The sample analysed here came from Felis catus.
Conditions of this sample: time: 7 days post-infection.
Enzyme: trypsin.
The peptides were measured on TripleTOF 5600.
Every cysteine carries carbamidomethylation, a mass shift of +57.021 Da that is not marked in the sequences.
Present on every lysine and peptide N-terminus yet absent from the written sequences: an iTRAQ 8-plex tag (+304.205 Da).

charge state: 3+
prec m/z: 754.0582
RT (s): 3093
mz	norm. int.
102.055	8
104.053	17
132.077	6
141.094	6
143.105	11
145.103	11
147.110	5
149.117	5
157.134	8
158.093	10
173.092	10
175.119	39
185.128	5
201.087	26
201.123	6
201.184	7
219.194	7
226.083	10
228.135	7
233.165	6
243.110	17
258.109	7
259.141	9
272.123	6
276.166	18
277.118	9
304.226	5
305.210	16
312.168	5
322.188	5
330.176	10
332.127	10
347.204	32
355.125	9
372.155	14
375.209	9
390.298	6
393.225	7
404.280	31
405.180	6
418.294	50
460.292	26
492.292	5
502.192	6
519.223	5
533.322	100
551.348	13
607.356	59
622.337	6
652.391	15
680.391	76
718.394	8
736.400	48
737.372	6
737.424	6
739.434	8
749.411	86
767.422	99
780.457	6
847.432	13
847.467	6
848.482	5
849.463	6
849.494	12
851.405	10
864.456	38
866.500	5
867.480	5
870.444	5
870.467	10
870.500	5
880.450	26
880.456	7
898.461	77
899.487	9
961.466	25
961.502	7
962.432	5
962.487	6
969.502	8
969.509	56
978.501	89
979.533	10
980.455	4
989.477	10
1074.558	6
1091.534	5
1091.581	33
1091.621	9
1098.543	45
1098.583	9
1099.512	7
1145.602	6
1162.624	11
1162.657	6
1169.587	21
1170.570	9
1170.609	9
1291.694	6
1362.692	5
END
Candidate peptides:
#1 LDFSMAEALNQEFLATR - 99%
Elemental formula: C93[13C]7H158N25[15N]O31S; Calculated mass: 2259.1512 Da; Bond coverage: 16 of 16; Source protein: Peripherin (PRPH, A0ABI7ZKE3); Organism: Felis catus; Observed mass: 2259.153 Da
Annotated peaks: 175.119 = y1 +R | 276.166 = y2 +T | 347.204 = y3 +A | 460.292 = y4 +L | 607.356 = y5 +F | 736.400 = y6 +E | 864.456 = y7 +Q | 978.501 = y8 +N | 1091.581 = y9 +L | 1162.624 = y10 +A | 1362.692 = y12 +AE | 418.294 = b1 +L | 533.322 = b2 +D | 680.391 = b3 +F | 767.422 = b4 +S | 898.461 = b5 +M | 969.502 = b6 +A | 1098.543 = b7 +E | 1169.587 = b8 +A | 158.093 = y1-NH3 | 259.141 = y2-NH3 | 330.176 = y3-NH3 | 718.394 = y6-H2O | 847.432 = y7-NH3 | 961.466 = y8-NH3 | 1074.558 = y9-NH3 | 1145.602 = y10-NH3 | 749.411 = b4-H2O | 880.456 = b5-H2O | 390.298 = a1 | 652.391 = a3 | 870.467 = a5 | 157.134 = AL-CO internal | 173.092 = AT internal | 185.128 = AL internal | 201.087 = AE internal | 228.135 = LN internal | 243.110 = NQ internal | 258.109 = QE internal | 272.123 = AEA internal | 277.118 = EF internal | 332.127 = MAE internal | 405.180 = QEF internal | 102.055 = immonium E | 104.053 = immonium M | 305.210 = tag ion